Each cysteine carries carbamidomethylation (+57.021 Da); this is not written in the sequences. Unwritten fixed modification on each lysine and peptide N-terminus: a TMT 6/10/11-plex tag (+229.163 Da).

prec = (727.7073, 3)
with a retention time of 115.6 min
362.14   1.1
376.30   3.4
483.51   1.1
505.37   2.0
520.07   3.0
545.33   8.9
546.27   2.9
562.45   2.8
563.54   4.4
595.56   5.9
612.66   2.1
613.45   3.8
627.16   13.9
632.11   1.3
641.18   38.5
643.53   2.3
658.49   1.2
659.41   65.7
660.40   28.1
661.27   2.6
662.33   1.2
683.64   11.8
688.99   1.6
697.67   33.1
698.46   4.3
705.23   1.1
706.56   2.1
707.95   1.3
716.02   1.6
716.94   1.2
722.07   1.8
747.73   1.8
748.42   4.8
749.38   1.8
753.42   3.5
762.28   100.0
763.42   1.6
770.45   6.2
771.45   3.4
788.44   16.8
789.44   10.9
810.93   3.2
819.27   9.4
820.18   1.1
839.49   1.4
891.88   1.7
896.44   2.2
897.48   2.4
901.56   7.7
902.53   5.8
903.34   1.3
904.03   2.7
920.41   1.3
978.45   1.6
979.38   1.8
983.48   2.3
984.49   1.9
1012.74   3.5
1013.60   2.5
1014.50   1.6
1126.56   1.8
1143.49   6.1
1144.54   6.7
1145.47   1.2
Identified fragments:
376.30: y1
505.37: y2
545.33: b3
546.27: b3+i
562.45: y3
641.18: b9^2
643.53: y9^2
659.41: y4
660.40: y4+i
697.67: b10^2
762.28: b11^2
770.45: y5-H2O
788.44: y5
789.44: y5+i
819.27: y12^2
896.44: b6
901.56: y6
983.48: b7
1143.49: b8
Best hit: LSDFGFSCHLEPGEK - 0.99
Molecular formula: C92[13C]8H151N21[15N]2O29S
Monoisotopic mass: 2180.0978 Da
Precursor error: +1.0 ppm
Share of listed intensity explained: 73%
Backbone bonds with an ion: 10 of 14
Protein match: Phosphorylase b kinase gamma catalytic chain, liver/testis isoform (PHKG2, P15735)
Position in protein: 169-183
Organism: Homo sapiens
Stretches of unproven order: L1-D3, F4-F6

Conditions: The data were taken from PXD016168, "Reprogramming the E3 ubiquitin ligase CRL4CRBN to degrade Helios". The sample under study is from Homo sapiens. Recorded for this sample: run type: fraction series; strain: Jurkat; material: cells; health: T-cell acute lymphoblastic leukemia cell line; time: 4 hours; tmt channels: vehicle (DMSO) x3, ALV1 1 µM, ALV2 1 µM; fraction: 3. Digested with trypsin. Spectra from Orbitrap Fusion Lumos, fragmentation method CID. Fragment m/z values are accurate only to about 0.5.